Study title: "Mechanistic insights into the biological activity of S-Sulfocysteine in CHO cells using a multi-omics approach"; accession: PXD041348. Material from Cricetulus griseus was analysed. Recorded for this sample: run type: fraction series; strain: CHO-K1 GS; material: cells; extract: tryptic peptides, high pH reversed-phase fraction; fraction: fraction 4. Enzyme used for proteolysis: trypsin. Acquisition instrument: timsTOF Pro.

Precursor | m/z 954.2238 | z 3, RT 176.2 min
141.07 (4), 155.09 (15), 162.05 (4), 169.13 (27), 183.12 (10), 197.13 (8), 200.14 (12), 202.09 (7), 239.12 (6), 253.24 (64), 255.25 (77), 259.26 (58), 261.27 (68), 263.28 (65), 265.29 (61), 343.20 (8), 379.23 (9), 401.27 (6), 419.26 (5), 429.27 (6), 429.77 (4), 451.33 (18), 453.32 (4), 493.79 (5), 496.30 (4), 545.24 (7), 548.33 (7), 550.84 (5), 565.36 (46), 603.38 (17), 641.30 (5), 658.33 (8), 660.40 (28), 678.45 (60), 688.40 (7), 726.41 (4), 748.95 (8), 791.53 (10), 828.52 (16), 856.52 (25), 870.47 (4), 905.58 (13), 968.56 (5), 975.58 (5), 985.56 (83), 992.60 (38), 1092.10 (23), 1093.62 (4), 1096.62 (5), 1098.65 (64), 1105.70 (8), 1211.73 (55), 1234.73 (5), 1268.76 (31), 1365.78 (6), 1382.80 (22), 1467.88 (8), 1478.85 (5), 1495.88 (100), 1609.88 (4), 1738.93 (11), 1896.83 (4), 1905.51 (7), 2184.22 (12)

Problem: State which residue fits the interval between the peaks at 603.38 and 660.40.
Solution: The residue mass of glycine (G) is 57.02, which matches the gap of 57.02.

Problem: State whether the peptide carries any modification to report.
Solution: Yes, it carries a TMTpro tag on the N-terminus and a TMTpro tag on K21.

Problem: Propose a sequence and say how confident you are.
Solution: (+304.21)-NLAGPVEIIGNIMEISNLLNK(+304.21)
Confidence in the match: confident, 99%

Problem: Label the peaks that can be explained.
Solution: 169.13 internal PV-CO, 197.13 internal PV, 451.33 y1, 548.33 y2-NH3, 565.36 y2, 603.38 b3, 660.40 b4, 678.45 y3, 791.53 y4, 828.52 a6, 856.52 b6, 905.58 y5, 975.58 y6-NH3, 985.56 b7, 992.60 y6, 1098.65 b8, 1105.70 y7, 1211.73 b9, 1234.73 y8, 1268.76 b10, 1365.78 y9, 1382.80 b11, 1467.88 a12, 1478.85 y10, 1495.88 b12, 1609.88 b13-NH3, 1738.93 b14-NH3, 2184.22 y17-NH3

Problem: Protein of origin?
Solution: SH3 and PX domain-containing protein 2A (Sh3pxd2a, A0A8C2QLR4), residues 333 to 353; the same sequence is also encoded elsewhere (other genes: 1).

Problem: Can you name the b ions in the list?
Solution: b3, b4, b6, b7, b8, b9, b10, b11 and b12.

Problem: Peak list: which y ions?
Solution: y1, y2, y3, y4, y5, y6, y7, y8, y9 and y10.